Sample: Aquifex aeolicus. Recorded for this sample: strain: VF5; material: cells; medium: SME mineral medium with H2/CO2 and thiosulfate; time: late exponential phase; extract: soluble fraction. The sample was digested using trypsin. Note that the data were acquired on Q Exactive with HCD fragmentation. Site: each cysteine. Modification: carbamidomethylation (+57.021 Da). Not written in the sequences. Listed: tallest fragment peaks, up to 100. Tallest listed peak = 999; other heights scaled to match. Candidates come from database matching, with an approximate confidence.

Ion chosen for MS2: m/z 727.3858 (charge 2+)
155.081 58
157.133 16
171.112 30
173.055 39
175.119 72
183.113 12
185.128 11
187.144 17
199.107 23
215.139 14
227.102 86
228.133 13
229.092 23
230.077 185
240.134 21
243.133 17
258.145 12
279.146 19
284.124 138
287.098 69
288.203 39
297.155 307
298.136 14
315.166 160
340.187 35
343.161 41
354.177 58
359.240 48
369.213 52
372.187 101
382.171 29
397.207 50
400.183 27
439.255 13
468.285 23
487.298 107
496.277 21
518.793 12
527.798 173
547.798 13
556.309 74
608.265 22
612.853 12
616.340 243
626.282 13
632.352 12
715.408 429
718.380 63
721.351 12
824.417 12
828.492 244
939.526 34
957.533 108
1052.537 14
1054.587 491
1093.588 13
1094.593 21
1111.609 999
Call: GDGIGPEIVEQALR
Match confidence: very high, 99%
Modifications: none
Formula: C62H104N18O22
Error: -0.1 ppm
Share of listed intensity explained: 86%
Bonds covered: 12 of 13
Species: Aquifex aeolicus
Measured neutral mass: 1452.757 Da
Residues whose order the peaks leave open: G1-D2
Assignments: int GP (155.081); int AL-CO (157.133); int GI (171.112); b2 (173.055); y1 (175.119); int AL (185.128); int PE-CO (199.107); int EI-CO (215.139); int PE (227.102); int GIG (228.133); b3 (230.077); int EI (243.133); int GPE (284.124); y2 (288.203); a4 (315.166); int PEI (340.187); b4 (343.161); y3 (359.240); a5 (372.187); b5-H2O (382.171); int IGPE (397.207); b5 (400.183); int PEIV (439.255); y4 (487.298); y9-H2O^2 (518.793); y9^2 (527.798); y10-NH3^2 (547.798); y10^2 (556.309); b7-H2O (608.265); y11^2 (612.853); y5 (616.340); b7 (626.282); y12-H2O^2 (632.352); y6 (715.408); p-H2O^2 (718.380); b8-H2O (721.351); y7 (828.492); y8-H2O (939.526); y8 (957.533); y9 (1054.587); y10 (1111.609)